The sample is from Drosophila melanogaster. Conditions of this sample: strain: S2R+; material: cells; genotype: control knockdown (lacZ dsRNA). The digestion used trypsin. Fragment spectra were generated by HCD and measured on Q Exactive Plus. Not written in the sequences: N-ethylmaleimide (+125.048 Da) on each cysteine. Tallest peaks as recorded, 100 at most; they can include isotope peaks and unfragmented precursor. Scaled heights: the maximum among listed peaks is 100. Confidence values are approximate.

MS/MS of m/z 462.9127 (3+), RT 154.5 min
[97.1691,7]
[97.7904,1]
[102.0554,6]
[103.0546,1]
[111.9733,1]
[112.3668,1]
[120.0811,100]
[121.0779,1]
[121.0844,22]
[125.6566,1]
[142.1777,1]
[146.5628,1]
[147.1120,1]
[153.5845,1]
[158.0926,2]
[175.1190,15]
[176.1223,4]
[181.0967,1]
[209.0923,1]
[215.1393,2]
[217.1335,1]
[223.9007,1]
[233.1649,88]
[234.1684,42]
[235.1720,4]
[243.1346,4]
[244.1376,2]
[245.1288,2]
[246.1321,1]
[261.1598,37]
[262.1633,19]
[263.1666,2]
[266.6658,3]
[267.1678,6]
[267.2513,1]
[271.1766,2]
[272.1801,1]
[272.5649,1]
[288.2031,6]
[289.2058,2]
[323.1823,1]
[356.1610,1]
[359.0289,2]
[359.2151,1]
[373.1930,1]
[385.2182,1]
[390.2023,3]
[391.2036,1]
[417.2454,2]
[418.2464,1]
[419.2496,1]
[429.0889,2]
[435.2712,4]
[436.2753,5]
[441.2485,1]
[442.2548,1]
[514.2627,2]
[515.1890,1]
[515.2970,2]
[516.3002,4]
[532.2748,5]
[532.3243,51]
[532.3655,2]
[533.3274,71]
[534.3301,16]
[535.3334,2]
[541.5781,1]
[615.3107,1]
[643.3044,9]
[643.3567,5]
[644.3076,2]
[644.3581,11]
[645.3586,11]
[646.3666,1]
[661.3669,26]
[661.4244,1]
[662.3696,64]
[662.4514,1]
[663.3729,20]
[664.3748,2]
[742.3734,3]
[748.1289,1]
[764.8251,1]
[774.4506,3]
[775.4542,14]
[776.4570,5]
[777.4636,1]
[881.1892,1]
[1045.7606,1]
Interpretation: RDLEEVLDEIR [0.90]
Formula: C58H99N17O22
Bonds covered: 8 of 10
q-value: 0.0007
Protein: Leucine-rich PPR motif-containing protein, mitochondrial (bsf, Q9VJ86)
Measured neutral mass: 1385.716 Da
Fragment ions:
102.0554,imm E
158.0926,y1-NH3
175.1190,y1
176.1223,y1 13C
271.1766,y2-NH3
288.2031,y2
289.2058,y2 13C
323.1823,y5(2+)
385.2182,b3
417.2454,y3
418.2464,y3 13C
514.2627,b4
532.2748,y4
615.3107,a5
643.3044,b5
644.3076,b5 13C
742.3734,b6